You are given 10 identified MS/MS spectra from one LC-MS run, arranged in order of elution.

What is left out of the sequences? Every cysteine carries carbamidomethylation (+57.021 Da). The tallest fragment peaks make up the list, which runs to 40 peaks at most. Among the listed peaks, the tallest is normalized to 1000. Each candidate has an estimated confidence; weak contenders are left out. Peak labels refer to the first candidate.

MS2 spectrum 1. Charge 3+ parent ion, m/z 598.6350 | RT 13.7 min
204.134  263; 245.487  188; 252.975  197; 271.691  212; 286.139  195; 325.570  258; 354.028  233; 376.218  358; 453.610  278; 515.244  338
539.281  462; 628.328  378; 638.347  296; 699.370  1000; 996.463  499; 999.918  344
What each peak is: 204.13 is y2 +GK; 376.22 is y4 +TA; 539.28 is y5 +Y; 638.35 is y6 +V; 996.46 is y10; 515.24 is b5; 628.33 is b6 +I; 699.37 is b7 +A; 286.14 is int AVD
Plausible peptides:
1) KEADAIAVDGGEVYTAGK	0.90
Molecular formula: C77H124N20O29
Theoretical neutral mass: 1792.8843 Da
Bond coverage: 8 of 17
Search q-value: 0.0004
Residues whose order the peaks leave open: K1-A5, D9-E12, T15-A16, G17-K18

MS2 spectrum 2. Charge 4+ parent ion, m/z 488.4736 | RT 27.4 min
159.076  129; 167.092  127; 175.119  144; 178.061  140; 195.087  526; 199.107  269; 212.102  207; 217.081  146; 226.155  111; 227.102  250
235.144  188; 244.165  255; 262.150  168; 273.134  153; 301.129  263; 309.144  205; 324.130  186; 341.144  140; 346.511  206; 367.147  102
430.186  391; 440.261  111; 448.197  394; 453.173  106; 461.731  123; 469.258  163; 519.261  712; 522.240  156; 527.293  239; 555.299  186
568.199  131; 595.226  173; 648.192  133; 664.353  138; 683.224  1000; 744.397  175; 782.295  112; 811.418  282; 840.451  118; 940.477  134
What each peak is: 244.17 is y2 +PK; 555.30 is y11 2+; 301.13 is b2 +HY; 448.20 is b3 +F; 595.23 is b4 +M[Oxidation]; 226.16 is y2-H2O; 430.19 is b3-H2O; 273.13 is a2
Plausible peptides:
1) HYFM[Oxidation]SCPNFGHGGKAPK	0.90
Molecular formula: C87H123N25O23S2
Theoretical neutral mass: 1949.8665 Da
Bond coverage: 5 of 16
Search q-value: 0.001
Source protein: Hemopexin (hpxb, A0A1S3MVQ2)
Residues: 235-251
Residues whose order the peaks leave open: H1-Y2, S5-C6, P7-A15, P16-K17

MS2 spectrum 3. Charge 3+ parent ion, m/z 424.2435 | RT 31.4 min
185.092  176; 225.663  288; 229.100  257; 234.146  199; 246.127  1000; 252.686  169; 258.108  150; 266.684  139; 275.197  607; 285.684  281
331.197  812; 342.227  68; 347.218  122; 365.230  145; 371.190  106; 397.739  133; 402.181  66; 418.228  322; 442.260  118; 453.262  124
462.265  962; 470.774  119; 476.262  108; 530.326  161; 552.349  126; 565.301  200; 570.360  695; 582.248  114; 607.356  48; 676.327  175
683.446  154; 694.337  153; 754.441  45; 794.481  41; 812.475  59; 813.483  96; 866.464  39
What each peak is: 234.15 is y2 +SK; 331.20 is y3 +P; 418.23 is y4 +S; 565.30 is y5 +F; 694.34 is y6 +E; 365.23 is b3 +HKV; 470.77 is b8 2+; 676.33 is y6-H2O; 347.22 is b3-H2O
Plausible peptides:
1) HKVLVEFSPSK	0.99
Molecular formula: C59H95N15O16
Theoretical neutral mass: 1269.7081 Da
Bond coverage: 6 of 10
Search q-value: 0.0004
Residues whose order the peaks leave open: H1-V3, L4-V5, S10-K11

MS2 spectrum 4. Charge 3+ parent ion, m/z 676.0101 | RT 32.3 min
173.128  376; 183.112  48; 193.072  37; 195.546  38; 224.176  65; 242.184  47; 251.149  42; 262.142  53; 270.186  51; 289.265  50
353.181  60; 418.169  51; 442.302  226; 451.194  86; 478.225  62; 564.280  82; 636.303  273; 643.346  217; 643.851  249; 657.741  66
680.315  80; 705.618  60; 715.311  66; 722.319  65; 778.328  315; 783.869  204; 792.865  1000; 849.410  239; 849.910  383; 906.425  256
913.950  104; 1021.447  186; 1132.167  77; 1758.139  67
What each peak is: 478.23 is y4; 778.33 is y7 +GNE; 906.43 is y8 +K; 1021.45 is y9 +D; 636.30 is y11 2+ +HL; 792.87 is y14 2+ +PSE; 849.41 is y15 2+ +L; 442.30 is b4; 270.19 is b5 2+ +P; 783.87 is y14-H2O 2+; 183.11 is b2-H2O; 173.13 is a2; 242.18 is int IK; 251.15 is int HL; 451.19 is int PSEH; 564.28 is int PSEHL; 849.91 is y15 2+ M+1
Plausible peptides:
1) SIKLPSEHLDKGNEESSR	0.90
Molecular formula: C84H140N26O32
Theoretical neutral mass: 2025.0127 Da
Bond coverage: 8 of 17
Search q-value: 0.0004
Source protein: Venom factor isoform X1 (LOC106592053, A0ABM3DZ83)
Residues: 129-146
Residues whose order the peaks leave open: S1-K3, S6-E7, H8-L9, G12-E14, E15-R18

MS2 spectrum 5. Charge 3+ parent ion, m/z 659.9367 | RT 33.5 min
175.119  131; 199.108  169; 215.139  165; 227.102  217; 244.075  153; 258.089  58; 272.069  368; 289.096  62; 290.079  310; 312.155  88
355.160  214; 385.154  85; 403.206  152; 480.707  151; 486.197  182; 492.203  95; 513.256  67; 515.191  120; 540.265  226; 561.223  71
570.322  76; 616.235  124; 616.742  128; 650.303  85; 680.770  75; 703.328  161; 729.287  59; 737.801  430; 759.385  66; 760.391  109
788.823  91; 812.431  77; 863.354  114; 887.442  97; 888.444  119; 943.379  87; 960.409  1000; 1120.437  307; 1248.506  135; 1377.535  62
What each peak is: 175.12 is y1 +R; 403.21 is y3 +NN; 540.27 is y4 +H; 703.33 is y5 +Y; 863.35 is y6 +C; 960.41 is y7 +P; 480.71 is y7 2+; 1120.44 is y8 +C; 1248.51 is y9 +Q; 1377.54 is y10 +E; 737.80 is y11 2+ +P; 290.08 is b2 +EC; 943.38 is y7-NH3; 616.24 is y9-NH3 2+; 680.77 is y10-NH3 2+; 729.29 is y11-NH3 2+; 272.07 is b2-H2O; 385.15 is b3-H2O; 486.20 is b4-H2O; 199.11 is int TP; 215.14 is int IT; 227.10 is int PE; 258.09 is int CP; 289.10 is int QC; 355.16 is int PEQ; 515.19 is int PEQC; 616.74 is y9-NH3 2+ M+1
Plausible peptides:
1) ECITPEQCPCYHNNR	0.99
Molecular formula: C79H120N26O28S3
Theoretical neutral mass: 1976.7928 Da
Bond coverage: 11 of 14
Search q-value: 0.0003
Source protein: von Willebrand factor (vwf, A0ABM3CDC4)
Residues: 819-833
Residues whose order the peaks leave open: E1-C2, I3-T4

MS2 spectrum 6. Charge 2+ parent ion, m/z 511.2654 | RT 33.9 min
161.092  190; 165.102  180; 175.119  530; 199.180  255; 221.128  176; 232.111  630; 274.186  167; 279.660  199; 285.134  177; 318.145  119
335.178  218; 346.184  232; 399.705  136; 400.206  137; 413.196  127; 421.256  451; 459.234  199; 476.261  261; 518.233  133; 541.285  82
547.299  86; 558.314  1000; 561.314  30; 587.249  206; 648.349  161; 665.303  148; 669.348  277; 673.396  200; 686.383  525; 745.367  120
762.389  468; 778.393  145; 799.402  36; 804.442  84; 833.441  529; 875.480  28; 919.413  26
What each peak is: 175.12 is y1 +R; 274.19 is y2 +V; 421.26 is y3 +F; 558.31 is y4 +H; 279.66 is y4 2+; 833.44 is y6 +FQ; 541.29 is y4-NH3; 669.35 is y5-NH3; 335.18 is y5-NH3 2+; 459.23 is y7-NH3 2+; 318.15 is b3-H2O; 161.09 is a2; 285.13 is int HF; 413.20 is int FQH
Plausible peptides:
1) STFQHFVR	0.99
Molecular formula: C47H68N14O12
Theoretical neutral mass: 1020.5141 Da
Bond coverage: 5 of 7
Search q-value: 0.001
Source protein: Albumin 2-like (LOC106570911, A0A1S3M7K5)
Residues: 201-208
Residues whose order the peaks leave open: S1-T2, F3-Q4
Probable co-eluting peptide: CVNTAPGFR (2+, m/z 511.25): 476.26 is y4; 547.30 is y5; 648.35 is y6; 762.39 is y7

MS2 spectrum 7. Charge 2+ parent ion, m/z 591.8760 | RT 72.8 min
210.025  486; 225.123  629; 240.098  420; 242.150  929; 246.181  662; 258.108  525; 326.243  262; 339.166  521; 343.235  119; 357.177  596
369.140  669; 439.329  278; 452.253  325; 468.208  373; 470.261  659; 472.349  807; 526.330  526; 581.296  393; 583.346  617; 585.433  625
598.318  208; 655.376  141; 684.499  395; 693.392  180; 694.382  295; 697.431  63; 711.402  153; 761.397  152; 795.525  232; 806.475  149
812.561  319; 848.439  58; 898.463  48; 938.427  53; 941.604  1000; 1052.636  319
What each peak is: 246.18 is y2 +VK; 472.35 is y4 +II; 585.43 is y5 +I; 684.50 is y6 +V; 812.56 is y7 +Q; 941.60 is y8 +E; 242.15 is b2 +IQ; 598.32 is b5 +EQV; 711.40 is b6 +I; 1052.64 is y9-NH3; 526.33 is y9-H2O 2+; 225.12 is b2-NH3; 581.30 is b5-NH3; 693.39 is b6-H2O; 694.38 is b6-NH3; 806.48 is b7-H2O; 240.10 is int QE-H2O; 258.11 is int QE; 326.24 is int VII; 339.17 is int EQV-H2O; 357.18 is int EQV; 439.33 is int VIII; 470.26 is int EQVI
Plausible peptides:
1) IQEQVIIIVK	0.99
Molecular formula: C55H99N13O15
Theoretical neutral mass: 1181.7384 Da
Bond coverage: 6 of 9
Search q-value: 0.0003
Source protein: Apolipoprotein B-100 (LOC106571178, A0A1S3M854)
Residues: 3160-3169
Residues whose order the peaks leave open: I1-Q2, V9-K10

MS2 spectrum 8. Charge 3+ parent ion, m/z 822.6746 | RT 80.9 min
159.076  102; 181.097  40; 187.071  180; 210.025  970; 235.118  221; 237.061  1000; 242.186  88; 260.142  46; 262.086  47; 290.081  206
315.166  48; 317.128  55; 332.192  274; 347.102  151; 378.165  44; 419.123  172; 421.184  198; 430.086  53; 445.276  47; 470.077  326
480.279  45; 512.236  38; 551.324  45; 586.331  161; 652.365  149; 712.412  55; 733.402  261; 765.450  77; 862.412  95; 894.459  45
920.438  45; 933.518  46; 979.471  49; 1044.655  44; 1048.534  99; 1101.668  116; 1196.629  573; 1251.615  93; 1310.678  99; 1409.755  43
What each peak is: 332.19 is y3 +KAN; 445.28 is y4 +L; 1251.62 is y11; 187.07 is b2 +GE; 347.10 is b3 +C; 315.17 is y3-NH3; 159.08 is a2
Plausible peptides:
1) GECEEYCGVMKDGETEFLKAN	0.90
Molecular formula: C102H156N26O39S3
Theoretical neutral mass: 2465.0185 Da
Bond coverage: 5 of 20
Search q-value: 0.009
Source protein: Protein AMBP (AMBP, B5XD04)
Residues: 337-357
Residues whose order the peaks leave open: G1-E2, E4-M10, K11-F17, K19-N21

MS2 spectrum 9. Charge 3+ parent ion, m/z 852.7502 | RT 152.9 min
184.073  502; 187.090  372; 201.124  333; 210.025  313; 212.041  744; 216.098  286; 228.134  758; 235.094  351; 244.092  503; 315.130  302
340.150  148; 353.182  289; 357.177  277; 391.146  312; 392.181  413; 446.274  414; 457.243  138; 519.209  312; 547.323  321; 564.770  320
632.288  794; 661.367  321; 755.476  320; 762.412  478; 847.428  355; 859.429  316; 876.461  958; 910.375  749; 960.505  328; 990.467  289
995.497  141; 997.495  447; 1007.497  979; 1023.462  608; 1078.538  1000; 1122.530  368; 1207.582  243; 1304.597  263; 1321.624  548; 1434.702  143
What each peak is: 446.27 is y3 +WLK; 547.32 is y4 +T; 661.37 is y5 +N; 762.41 is y6 +T; 876.46 is y7 +N; 1007.50 is y8 +M; 1078.54 is y9 +A; 1207.58 is y10 +E; 1321.62 is y11 +N; 1434.70 is y12 +L; 391.15 is b3 +MMQ; 519.21 is b4 +Q; 632.29 is b5 +L; 910.38 is b7 +YD; 1023.46 is b8 +L; 1122.53 is b9 +V; 859.43 is y7-NH3; 990.47 is y8-NH3; 1304.60 is y11-NH3; 235.09 is a2; 216.10 is int NT; 228.13 is int LN; 244.09 is int NE; 315.13 is int NEA; 357.18 is int LNE; 392.18 is int LYD
Plausible peptides:
1) MMQQLYDLVLNEAMNTNTWLK	0.99
Molecular formula: C112H178N28O34S3
Theoretical neutral mass: 2555.2222 Da
Bond coverage: 15 of 20
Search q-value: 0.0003
Source protein: Multiple inositol polyphosphate phosphatase 1 (LOC106578953, A0A1S3NE73)
Residues: 98-118
Residues whose order the peaks leave open: M1-Q3, Y6-D7, W19-K21

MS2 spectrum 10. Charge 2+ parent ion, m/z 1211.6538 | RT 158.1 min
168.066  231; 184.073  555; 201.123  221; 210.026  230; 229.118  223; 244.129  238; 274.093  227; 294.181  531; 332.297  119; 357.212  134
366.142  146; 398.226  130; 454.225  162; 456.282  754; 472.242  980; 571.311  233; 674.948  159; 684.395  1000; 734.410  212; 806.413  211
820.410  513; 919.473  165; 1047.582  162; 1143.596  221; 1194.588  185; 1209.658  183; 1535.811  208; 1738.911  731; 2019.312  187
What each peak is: 294.18 is y2 +FK; 1209.66 is y9; 1738.91 is y14; 456.28 is b4; 684.40 is b6 +LD; 201.12 is int TV; 229.12 is int DL; 244.13 is int KD; 357.21 is int KDL; 472.24 is int KDLD
Plausible peptides:
1) LVKDLDPTTVMYLLSYIYFK	0.90
Molecular formula: C117H180N22O31S
Theoretical neutral mass: 2421.2906 Da
Bond coverage: 4 of 19
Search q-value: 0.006
Residues whose order the peaks leave open: L1-D4, L5-D6, P7-M11, Y12-Y18, F19-K20

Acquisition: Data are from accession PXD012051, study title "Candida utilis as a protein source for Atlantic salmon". Species: Salmo salar. The sample: material: blood plasma. Proteins were digested with trypsin. Instrument of acquisition: Q Exactive.